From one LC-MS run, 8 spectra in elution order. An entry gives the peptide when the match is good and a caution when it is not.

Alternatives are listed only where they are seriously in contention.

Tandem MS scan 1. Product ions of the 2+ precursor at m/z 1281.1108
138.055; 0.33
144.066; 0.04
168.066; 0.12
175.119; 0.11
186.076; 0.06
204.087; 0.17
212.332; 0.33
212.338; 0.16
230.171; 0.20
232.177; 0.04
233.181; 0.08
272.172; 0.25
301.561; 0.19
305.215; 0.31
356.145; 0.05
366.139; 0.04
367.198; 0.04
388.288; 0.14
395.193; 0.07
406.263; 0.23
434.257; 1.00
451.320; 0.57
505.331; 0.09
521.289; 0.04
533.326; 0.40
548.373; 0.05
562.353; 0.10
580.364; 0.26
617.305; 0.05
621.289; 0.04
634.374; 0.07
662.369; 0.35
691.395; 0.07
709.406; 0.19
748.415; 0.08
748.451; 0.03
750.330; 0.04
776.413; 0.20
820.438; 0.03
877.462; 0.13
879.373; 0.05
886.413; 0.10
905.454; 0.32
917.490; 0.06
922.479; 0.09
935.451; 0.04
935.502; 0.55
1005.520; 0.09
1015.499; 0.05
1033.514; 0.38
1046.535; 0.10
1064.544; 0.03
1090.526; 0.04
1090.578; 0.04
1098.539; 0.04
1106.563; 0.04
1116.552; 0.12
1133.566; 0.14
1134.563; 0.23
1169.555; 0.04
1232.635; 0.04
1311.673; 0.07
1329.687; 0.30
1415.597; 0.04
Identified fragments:
451.320	y1 +K(tmtpro)
580.364	y2 +E
709.406	y3 +E
935.502	y5 +PE
1064.544	y6 +E
434.257	b1 +(tmtpro)-E
533.326	b2 +V
662.369	b3 +E
776.413	b4 +N
905.454	b5 +E
1033.514	b6 +Q
1134.563	b7 +T
562.353	y2-18
691.395	y3-18
820.438	y4-18
917.490	y5-18
1046.535	y6-18
1133.566	y7-98
1232.635	y8-98
1329.687	y9-98
1015.499	b6-18
1116.552	b7-18
406.263	a1
505.331	a2
634.374	a3
748.415	a4
877.462	a5
1005.520	a6
1106.563	a7
356.145	int. EPE
305.215	whole tag
Possible sequences:
* (tmtpro)-EVENEQTPVS(ph)EPEEEK(tmtpro): 0.99
Formula: C93[13C]14H172N21[15N]4O44P; Monoisotopic mass: 2560.2079 Da; Cleavages seen: 12 of 15; Protein: Band 4.1-like protein 2 (Epb41l2, O70318)

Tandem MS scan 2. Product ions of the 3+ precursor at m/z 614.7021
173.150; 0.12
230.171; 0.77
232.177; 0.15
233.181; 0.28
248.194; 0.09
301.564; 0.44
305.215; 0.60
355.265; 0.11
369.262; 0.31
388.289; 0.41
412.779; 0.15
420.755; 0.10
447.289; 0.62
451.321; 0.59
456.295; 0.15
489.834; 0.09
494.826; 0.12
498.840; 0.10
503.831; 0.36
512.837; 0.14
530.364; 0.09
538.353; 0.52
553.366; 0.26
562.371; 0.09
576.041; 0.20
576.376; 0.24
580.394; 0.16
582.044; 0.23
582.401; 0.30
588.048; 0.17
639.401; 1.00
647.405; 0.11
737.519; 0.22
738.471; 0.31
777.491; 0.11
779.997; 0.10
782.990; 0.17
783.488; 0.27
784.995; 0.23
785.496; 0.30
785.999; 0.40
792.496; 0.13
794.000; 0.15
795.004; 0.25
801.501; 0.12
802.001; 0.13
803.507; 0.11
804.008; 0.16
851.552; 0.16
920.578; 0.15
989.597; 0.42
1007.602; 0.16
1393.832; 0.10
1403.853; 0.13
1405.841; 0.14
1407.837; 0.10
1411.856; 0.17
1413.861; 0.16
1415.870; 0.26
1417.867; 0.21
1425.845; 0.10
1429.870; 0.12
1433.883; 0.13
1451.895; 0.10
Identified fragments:
451.321	y1 +K(tmtpro)
538.353	y2 +S
639.401	y3 +T
738.471	y4 +V
851.552	y5 +L
737.519	b1 +(tmtpro)-K(tmtpro)
369.262	b1^2
412.779	b2^2 +S
920.578	y6-98
1007.602	y7-98
447.289	b3-98^2
503.831	b4-98^2
553.366	b5-98^2
647.405	b7-98^2
582.044	precursor-98^3
305.215	whole tag
Possible sequences:
* (tmtpro)-K(tmtpro)SS(ph)LVTSK(tmtpro): 0.99
Formula: C60[13C]21H144N13[15N]6O25P; Monoisotopic mass: 1841.0845 Da; Cleavages seen: 7 of 7; Protein: Alpha-endosulfine (Ensa, P60840)

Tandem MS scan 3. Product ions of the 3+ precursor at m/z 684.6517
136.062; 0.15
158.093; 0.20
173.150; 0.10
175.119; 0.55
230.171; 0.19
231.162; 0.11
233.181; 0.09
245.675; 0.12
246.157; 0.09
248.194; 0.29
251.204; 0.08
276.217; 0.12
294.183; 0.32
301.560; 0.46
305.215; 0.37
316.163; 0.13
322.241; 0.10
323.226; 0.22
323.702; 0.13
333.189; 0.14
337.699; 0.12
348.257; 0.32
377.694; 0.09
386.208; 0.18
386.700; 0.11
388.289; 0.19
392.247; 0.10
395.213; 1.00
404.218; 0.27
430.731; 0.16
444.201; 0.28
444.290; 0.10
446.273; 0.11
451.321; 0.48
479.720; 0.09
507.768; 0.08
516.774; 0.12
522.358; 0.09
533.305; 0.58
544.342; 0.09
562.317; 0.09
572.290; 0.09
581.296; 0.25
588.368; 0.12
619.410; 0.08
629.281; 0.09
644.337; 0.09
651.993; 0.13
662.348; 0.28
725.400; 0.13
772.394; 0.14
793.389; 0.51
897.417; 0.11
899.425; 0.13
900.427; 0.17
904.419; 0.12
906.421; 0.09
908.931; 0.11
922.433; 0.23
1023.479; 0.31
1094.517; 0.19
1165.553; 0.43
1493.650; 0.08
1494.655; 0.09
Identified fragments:
175.119	y1 +R
246.157	y2 +A
333.189	y3 +S
446.273	y4 +L
533.305	y5 +S
662.348	y6 +E
793.389	y7 +M
922.433	y8 +E
1023.479	y9 +T
1094.517	y10 +A
1165.553	y11 +A
231.162	b1^2 +(tmtpro)-R
444.201	b5^2
479.720	b6^2 +A
158.093	y1-17
316.163	y3-17
644.337	y6-18
904.419	y8-18
1493.650	y15-98
294.183	b3-98^2
337.699	b4-98^2
395.213	b5-98^2
430.731	b6-98^2
516.774	b8-98^2
581.296	b9-98^2
651.993	precursor-98^3
305.215	whole tag
1494.655	y15-98 13C
Possible sequences:
* (tmtpro)-RGS(ph)SDAATEMESLSAR: 0.95
* (tmtpro)-RGSS(ph)DAATEMESLSAR: 0.05
Positional isomers that this scan does not fully resolve.
Formula: C72[13C]7H136N23[15N]2O34PS; Monoisotopic mass: 2050.9315 Da; Cleavages seen: 12 of 15; Protein: Protein unc-80 homolog (Unc80, Q8BLN6)

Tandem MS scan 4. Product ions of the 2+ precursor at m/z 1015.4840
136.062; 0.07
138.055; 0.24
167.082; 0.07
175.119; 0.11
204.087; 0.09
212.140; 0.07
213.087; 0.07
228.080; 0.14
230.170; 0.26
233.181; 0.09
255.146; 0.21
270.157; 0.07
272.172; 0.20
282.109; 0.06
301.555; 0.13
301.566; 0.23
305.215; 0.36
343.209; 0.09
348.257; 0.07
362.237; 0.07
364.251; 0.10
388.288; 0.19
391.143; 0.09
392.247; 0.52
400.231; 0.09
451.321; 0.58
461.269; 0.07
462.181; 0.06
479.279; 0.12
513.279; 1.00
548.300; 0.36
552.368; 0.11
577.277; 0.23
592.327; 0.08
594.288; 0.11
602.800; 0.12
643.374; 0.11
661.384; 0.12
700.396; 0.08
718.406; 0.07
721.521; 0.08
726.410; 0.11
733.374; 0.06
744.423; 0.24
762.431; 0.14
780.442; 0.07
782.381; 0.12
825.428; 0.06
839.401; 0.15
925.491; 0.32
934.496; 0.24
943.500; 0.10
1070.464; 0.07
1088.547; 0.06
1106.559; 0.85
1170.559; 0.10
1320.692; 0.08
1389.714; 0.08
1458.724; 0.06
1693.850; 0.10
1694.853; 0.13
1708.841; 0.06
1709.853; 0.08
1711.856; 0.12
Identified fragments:
175.119	y1 +R
272.172	y2 +P
343.209	y3 +A
577.277	y5 +SM(ox)
1170.559	y12
392.247	b1 +(tmtpro)-S
479.279	b2 +S
255.146	y2-17
513.279	y5-64
782.381	y8-64
839.401	y9-64
1106.559	y12-64
461.269	b2-18
548.300	b3-18
661.384	b4-18
762.431	b5-98
364.251	a1
305.215	whole tag
Possible sequences:
* (tmtpro)-SSSLT(ph)PGLGGPDSM(ox)APR: 0.50
* (tmtpro)-SSS(ph)LTPGLGGPDSM(ox)APR: 0.40
Positional isomers that this scan does not fully resolve.
Protein: Protein shisa-7 (Shisa7, Q8C3Q5)

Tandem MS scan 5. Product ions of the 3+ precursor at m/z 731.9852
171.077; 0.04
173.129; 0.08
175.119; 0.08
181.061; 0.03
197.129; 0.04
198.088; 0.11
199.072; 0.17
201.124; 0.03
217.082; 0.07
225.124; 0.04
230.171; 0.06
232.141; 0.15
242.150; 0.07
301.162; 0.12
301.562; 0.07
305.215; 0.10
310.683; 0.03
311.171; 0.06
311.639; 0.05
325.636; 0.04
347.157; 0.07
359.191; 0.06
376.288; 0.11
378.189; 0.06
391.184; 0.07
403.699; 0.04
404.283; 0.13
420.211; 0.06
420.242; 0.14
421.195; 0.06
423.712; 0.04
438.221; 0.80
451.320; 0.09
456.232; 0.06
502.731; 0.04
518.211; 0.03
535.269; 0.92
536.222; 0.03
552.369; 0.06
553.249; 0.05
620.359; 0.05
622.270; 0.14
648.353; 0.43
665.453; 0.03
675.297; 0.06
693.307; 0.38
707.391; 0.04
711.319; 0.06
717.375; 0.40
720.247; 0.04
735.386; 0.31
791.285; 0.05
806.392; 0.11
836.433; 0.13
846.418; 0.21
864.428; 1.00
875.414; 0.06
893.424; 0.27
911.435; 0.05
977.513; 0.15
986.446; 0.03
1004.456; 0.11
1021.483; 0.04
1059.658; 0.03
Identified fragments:
175.119	y1 +R
232.141	y2 +G
420.242	b1 +(tmtpro)-D
535.269	b2 +D
648.353	b3 +I
735.386	b4 +S
864.428	b5 +E
977.513	b6 +I
301.162	y3-98
438.221	y4-98
553.249	y5-98
720.247	y6-18
711.319	y7-98
791.285	y7-18
717.375	b4-18
846.418	b5-18
620.359	a3
707.391	a4
836.433	a5
173.129	int. IS-28
199.072	int. SE-18
201.124	int. IS
217.082	int. SE
242.150	int. IQ
305.215	whole tag
Possible sequences:
* (tmtpro)-DDISEIQS(ph)LASDHS(ph)GR: 0.50
* (tmtpro)-DDISEIQSLAS(ph)DHS(ph)GR: 0.50
Positional isomers that this scan does not fully resolve.
Protein: Tight junction protein 1 (Tjp1, P39447)

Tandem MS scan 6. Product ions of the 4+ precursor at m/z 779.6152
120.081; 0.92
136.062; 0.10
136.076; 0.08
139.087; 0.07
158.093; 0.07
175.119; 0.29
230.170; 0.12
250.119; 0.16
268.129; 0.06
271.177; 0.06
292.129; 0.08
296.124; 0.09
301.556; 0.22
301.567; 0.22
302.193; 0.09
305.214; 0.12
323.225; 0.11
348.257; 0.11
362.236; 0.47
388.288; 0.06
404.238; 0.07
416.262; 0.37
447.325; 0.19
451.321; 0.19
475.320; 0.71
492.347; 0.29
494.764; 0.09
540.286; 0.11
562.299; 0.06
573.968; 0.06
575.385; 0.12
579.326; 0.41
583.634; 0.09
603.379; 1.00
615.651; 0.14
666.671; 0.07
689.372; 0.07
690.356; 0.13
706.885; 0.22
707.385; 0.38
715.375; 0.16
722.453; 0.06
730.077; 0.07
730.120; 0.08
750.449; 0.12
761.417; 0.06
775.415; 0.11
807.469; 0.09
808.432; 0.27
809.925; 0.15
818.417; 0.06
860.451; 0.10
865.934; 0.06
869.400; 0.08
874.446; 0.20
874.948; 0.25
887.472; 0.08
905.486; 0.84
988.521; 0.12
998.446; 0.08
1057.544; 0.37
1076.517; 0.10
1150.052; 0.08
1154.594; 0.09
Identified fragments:
175.119	y1 +R
416.262	y4 +GAL
579.326	y5 +Y
707.385	y6 +Q
808.432	y7 +T
905.486	y8 +P
362.236	b1 +(tmtpro)-G
475.320	b2 +L
603.379	b3 +Q
750.449	b4 +F
807.469	b5 +G
706.885	b10^2
775.415	b11^2 +H
158.093	y1-17
271.177	y2-17
562.299	y5-17
690.356	y6-17
887.472	y8-18
988.521	y9-98
494.764	y9-98^2
809.925	b12-98^2
874.446	b13-98^2
447.325	a2
575.385	a3
722.453	a4
292.129	int. QY
120.081	imm F
136.076	imm Y
305.214	whole tag
874.948	b13-98^2 13C
Possible sequences:
* (tmtpro)-GLQFGSSFQRHS(ph)EPST(ph)PTQYGALR: 0.80
* (tmtpro)-GLQFGS(ph)SFQRHSEPST(ph)PTQYGALR: 0.10
* (tmtpro)-GLQFGSS(ph)FQRHSEPST(ph)PTQYGALR: 0.05
Positional isomers that this scan does not fully resolve.
Protein: Disks large-associated protein 2 (Dlgap2, Q8BJ42)

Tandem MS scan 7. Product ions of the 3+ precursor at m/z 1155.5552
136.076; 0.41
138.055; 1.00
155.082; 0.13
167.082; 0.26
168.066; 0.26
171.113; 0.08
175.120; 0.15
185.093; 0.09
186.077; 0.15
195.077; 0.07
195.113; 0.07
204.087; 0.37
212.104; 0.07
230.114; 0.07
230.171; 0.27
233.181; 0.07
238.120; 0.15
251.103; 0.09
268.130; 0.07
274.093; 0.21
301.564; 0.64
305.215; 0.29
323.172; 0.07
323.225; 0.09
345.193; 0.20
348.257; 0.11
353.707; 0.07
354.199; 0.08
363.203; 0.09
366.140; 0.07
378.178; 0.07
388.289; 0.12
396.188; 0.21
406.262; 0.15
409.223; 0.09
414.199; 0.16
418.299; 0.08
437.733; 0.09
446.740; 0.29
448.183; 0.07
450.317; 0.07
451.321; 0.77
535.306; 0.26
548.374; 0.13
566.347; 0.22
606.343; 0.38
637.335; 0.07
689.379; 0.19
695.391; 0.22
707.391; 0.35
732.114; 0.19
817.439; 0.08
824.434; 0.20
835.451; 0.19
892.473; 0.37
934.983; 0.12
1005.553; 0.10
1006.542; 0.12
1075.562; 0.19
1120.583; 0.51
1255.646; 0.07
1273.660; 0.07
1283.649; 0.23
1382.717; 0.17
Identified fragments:
451.321	y1 +K(tmtpro)
566.347	y2 +D
695.391	y3 +E
824.434	y4 +E
406.262	b1 +(tmtpro)-T
535.306	b2 +E
606.343	b3 +A
707.391	b4 +T
835.451	b5 +Q
892.473	b6 +G
1005.553	b7 +L
1120.583	b8 +D
1283.649	b9 +Y
1382.717	b10 +V
1006.542	y6-98
689.379	b4-18
817.439	b5-18
1255.646	a9
212.104	int. AGT-18
230.114	int. AGT
414.199	int. QGLD
136.076	imm Y
305.215	whole tag
Possible sequences:
* (tmtpro)-TEATQGLDYVPSAGTIS(ph)PTSS(ph)LEEDK(tmtpro): 0.40
* (tmtpro)-TEATQGLDYVPSAGTISPTS(ph)S(ph)LEEDK(tmtpro): 0.15
* (tmtpro)-TEATQGLDYVPS(ph)AGTISPTSS(ph)LEEDK(tmtpro): 0.05
* (tmtpro)-TEATQGLDYVPSAGTIS(ph)PTS(ph)SLEEDK(tmtpro): 0.05
Positional isomers that this scan does not fully resolve.

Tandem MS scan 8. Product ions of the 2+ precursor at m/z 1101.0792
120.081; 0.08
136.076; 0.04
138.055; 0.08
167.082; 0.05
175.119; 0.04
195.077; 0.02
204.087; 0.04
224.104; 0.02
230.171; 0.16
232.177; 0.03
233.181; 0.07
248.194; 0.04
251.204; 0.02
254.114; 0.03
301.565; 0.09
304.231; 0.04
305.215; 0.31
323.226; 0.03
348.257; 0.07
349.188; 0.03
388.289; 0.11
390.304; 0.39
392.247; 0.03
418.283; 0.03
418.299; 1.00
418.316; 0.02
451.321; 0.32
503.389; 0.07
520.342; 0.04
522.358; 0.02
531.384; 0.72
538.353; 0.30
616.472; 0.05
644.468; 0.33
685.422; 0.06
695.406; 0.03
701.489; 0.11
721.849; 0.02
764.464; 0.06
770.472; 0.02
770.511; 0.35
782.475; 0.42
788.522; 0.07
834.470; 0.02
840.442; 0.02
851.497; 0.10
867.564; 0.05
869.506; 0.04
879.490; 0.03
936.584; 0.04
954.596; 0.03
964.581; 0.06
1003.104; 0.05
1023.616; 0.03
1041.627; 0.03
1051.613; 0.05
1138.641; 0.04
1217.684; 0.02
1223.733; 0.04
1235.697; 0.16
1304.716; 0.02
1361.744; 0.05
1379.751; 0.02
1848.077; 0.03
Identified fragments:
451.321	y1 +K(tmtpro)
538.353	y2 +S
685.422	y3 +F
782.475	y4 +P
418.299	b1 +(tmtpro)-L
531.384	b2 +L
644.468	b3 +L
701.489	b4 +G
520.342	y2-18
764.464	y4-18
851.497	y5-98
964.581	y6-98
1051.613	y7-98
1138.641	y8-98
1235.697	y9-98
770.511	b5-98
867.564	b6-98
954.596	b7-98
1041.627	b8-98
390.304	a1
503.389	a2
616.472	a3
120.081	imm F
305.215	whole tag
Possible sequences:
* (tmtpro)-LLLGS(ph)PSSLS(ph)PFSK(tmtpro): 0.98
Formula: C82[13C]14H161N17[15N]4O32P2; Monoisotopic mass: 2200.1443 Da; Cleavages seen: 8 of 13; Protein: BCL11 transcription factor A (Bcl11a, Q9QYE3)

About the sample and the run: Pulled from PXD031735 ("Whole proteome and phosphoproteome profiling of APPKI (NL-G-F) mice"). Material from Mus musculus was analysed. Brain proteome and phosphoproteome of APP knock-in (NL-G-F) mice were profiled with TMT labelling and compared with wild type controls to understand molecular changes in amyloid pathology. Conditions of this sample: material: brain. Protease: trypsin. Mass spectrometer: Q Exactive HF. Fragmentation method: HCD.